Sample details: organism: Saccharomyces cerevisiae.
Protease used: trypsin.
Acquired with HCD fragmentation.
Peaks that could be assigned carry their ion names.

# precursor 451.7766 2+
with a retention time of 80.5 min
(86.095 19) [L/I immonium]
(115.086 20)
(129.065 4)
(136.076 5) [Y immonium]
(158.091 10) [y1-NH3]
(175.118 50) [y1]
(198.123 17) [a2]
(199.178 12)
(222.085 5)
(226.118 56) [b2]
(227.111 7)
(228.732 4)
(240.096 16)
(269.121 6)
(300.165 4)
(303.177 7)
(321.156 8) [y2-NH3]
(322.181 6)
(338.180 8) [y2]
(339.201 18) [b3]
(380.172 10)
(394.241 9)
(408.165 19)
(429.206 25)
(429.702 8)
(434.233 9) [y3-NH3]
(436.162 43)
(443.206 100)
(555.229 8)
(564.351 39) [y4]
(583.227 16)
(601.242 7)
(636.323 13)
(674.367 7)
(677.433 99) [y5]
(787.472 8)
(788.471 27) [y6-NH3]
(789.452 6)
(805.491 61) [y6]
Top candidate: PQLLIYR
Confidence: 80%
Next best: PQILIYR (15%)
I/L variants: identical fragment masses.